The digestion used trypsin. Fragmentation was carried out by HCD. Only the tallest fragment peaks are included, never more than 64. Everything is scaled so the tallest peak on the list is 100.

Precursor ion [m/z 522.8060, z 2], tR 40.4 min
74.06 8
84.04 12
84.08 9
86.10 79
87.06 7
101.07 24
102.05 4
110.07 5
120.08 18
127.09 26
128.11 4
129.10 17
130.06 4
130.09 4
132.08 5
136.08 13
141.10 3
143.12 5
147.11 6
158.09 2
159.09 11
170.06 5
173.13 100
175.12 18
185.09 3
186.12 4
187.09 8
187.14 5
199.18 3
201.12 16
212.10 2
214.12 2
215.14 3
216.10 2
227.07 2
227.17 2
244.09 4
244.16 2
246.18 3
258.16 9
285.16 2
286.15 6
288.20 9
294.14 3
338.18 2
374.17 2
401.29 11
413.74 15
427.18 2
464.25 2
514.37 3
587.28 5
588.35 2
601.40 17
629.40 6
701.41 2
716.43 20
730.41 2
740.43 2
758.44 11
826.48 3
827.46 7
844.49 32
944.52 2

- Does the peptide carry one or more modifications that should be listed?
  Nope.

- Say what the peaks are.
  175.12 (y1 +R); 288.20 (y2 +I); 401.29 (y3 +L); 514.37 (y4 +L); 601.40 (y5 +S); 716.43 (y6 +D); 844.49 (y7 +Q); 201.12 (b2 +SI); 158.09 (y1-NH3); 826.48 (y7-H2O); 827.46 (y7-NH3); 413.74 (y7-H2O(2+)); 427.18 (b4-NH3); 173.13 (a2); 199.18 (LL-CO internal); 216.10 (QD-CO internal); 227.17 (LL internal); 244.09 (QD internal); 84.04 (imm Q-NH3); 86.10 (imm L/I); 101.07 (imm Q)

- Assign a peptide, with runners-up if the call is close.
  SIQDSLLIR (confidence 0.99)